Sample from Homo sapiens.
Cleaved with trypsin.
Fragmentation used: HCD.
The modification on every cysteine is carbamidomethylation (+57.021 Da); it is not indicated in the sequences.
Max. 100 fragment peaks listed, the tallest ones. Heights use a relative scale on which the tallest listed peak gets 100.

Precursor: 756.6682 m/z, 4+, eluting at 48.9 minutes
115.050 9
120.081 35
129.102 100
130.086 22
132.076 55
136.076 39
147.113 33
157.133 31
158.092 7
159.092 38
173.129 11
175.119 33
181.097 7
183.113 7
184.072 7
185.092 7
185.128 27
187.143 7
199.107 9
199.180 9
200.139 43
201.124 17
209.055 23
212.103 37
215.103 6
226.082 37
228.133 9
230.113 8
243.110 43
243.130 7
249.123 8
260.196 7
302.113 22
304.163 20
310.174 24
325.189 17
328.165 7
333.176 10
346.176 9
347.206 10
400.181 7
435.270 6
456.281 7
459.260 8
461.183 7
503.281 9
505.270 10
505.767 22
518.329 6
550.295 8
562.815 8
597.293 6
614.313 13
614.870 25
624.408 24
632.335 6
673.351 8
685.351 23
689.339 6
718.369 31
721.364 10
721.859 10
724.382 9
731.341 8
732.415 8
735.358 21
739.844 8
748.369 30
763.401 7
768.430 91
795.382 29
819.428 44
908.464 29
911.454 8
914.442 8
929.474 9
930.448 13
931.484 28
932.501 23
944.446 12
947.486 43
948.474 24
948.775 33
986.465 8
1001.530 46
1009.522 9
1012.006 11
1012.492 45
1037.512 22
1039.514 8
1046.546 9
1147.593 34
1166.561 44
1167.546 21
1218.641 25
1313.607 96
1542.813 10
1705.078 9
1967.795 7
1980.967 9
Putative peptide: ALKEENIQTLLINPNIATVQTSQGLADK picked at isotope +1 (0.90)
Modified residues: none; Formula: C131H224N36O45; Monoisotopic mass: 3021.6346 Da; Intensity explained: 26%; Protein match: Multifunctional protein CAD (CAD, P27708); Position in protein: 422-449; Precursor neutral mass: 3022.644 Da (M+1 peak); Residues whose order the peaks leave open: A1-L2, K3-N6, I7-N13, P14-I16, Q20-T21, S22-Q23, G24-L25, A26-D27
Peak identities: 147.113 -> y1 +K; 333.176 -> y3 +AD; 503.281 -> y5 +GL; 718.369 -> y7 +SQ; 947.486 -> y9 +QT; 1046.546 -> y10 +V; 1147.593 -> y11 +T; 1218.641 -> y12 +A; 1542.813 -> y15 +PNI; 185.128 -> b2 +AL; 685.351 -> b6; 129.102 -> y1-H2O; 130.086 -> y1-NH3; 614.313 -> y6-NH3; 929.474 -> y9-H2O; 930.448 -> y9-NH3; 763.401 -> y15-NH3++; 1009.522 -> b9-H2O; 505.270 -> b9-H2O++; 157.133 -> a2; 325.189 -> internal INP; 456.281 -> internal IQTL; 505.767 -> b9-H2O++ isotope